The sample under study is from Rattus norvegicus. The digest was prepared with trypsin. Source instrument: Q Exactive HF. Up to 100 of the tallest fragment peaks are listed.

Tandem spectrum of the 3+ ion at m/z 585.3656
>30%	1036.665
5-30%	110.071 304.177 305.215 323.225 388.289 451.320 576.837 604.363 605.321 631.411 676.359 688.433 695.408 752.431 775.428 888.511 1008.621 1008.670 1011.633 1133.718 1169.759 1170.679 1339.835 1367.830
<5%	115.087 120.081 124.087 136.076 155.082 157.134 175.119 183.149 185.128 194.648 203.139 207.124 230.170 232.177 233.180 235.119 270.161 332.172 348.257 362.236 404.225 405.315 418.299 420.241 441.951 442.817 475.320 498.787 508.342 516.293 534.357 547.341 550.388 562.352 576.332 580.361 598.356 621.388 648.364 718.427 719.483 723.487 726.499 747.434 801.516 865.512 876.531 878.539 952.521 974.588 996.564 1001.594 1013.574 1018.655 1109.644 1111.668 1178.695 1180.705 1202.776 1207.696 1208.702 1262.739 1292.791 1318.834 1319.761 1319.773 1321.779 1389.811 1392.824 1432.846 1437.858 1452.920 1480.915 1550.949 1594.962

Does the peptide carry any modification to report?
The answer is yes: a TMTpro tag on the N-terminus and a TMTpro tag on K4.

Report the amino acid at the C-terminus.
It is leucine or isoleucine (L/I).

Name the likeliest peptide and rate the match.
(+304.21)-GLEK(+304.21)PPHLAAL
Assignment confidence: 0.99

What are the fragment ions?
110.07 H immonium; 185.13 y2-H2O+; 203.14 y2+; 305.22 whole tag; 332.17 int(PPH); 362.24 b1+; 475.32 b2+; 516.29 int(PPHLA); 604.36 b3+; 718.43 y7+; 1008.67 a4+; 1018.66 b4-H2O+; 1036.67 b4+; 1133.72 b5+; 1262.74 y9-NH3+; 1339.84 a7+; 1367.83 b7+; 1452.92 a8+; 1480.92 b8+

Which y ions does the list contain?
y2 and y7.

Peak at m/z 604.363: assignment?
mz=604.363; ion=b3+; description=the first 3 residues (GLE), charge 1+

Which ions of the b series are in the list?
b1, b2, b3, b4, b5, b7 and b8.